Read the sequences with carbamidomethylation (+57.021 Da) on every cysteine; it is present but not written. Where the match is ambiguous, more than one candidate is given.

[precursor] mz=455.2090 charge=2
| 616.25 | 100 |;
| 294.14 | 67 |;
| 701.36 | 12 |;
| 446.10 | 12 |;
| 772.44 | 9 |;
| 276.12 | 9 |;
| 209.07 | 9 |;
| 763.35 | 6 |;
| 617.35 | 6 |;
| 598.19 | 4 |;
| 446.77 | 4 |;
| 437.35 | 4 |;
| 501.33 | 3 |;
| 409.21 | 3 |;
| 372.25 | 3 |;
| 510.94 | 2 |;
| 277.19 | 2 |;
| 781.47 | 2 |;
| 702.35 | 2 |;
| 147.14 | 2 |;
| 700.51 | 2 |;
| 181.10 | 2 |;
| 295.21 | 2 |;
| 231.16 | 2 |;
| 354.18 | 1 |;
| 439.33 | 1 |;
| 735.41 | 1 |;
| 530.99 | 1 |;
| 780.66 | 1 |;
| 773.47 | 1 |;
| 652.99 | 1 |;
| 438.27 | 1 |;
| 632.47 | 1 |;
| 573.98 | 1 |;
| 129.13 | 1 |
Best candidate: HAYEDFK
P(correct): 99%
Alternative assignments: none found
Modifications: none; Molecular formula: C42H56N10O13; Precursor error: +0.7 ppm; Matched intensity: 88%; Backbone bonds with an ion: 6 of 6; Observed mass: 908.403 Da; Order not fixed by the main ion series: none
Peak identities:
147.14	y1
294.14	y2
409.21	y3
701.36	y5
772.44	y6
209.07	b2
372.25	b3
501.33	b4
616.25	b5
763.35	b6
276.12	y2-H2O
598.19	b5-H2O
446.10	precursor-H2O++
617.35	b5 isotope
702.35	y5 isotope
773.47	y6 isotope

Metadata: Sample from Staphylococcus aureus subsp. aureus str. Newman. The protein sample was treated with trypsin for digestion. Fragmented by CID. Fragment m/z values are accurate only to about 0.5.